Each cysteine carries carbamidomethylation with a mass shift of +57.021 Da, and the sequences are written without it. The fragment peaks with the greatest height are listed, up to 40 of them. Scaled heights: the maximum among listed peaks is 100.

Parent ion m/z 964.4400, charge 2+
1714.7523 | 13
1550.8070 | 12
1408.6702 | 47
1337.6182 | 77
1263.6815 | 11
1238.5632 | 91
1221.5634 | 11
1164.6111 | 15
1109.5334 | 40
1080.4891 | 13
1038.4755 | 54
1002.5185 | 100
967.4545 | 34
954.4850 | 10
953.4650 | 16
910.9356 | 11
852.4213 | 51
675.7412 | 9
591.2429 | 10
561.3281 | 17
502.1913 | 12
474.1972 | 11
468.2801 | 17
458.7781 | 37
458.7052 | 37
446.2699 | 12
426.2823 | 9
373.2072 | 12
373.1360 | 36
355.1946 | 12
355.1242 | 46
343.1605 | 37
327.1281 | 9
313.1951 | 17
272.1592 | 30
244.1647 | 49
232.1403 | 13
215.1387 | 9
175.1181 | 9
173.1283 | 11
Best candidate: EENFAVEAAN[+0.9840]YQDTIGR
Est. probability: 99%
Chemical formula: C82H122N22O32 | Calculated monoisotopic mass: 1926.8596 Da | Mass error: +3.1 ppm | Backbone bonds with an ion: 11 of 16 | Protein's organism: Homo sapiens | Measured neutral mass: 1926.865 Da
Ion assignments: 1238.56 -> y11 | 1337.62 -> y12 | 1038.48 -> y9 | 852.42 -> y7 | 1408.67 -> y13 | 355.12 -> b3-H2O | 1109.53 -> y10 | 373.14 -> b3 | 967.45 -> y8 | 272.16 -> internal-TIG | 232.14 -> y2 | 446.27 -> y4 | 502.19 -> b4-H2O | 591.24 -> b5 | 175.12 -> y1 | 215.14 -> internal-TI

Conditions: The material is from Homo sapiens. Recorded for this sample: strain: U2OS; material: whole cell lysate; method: SILAC (light vs heavy arginine), Q Exactive Top10 DDA. Fragmentation type: HCD.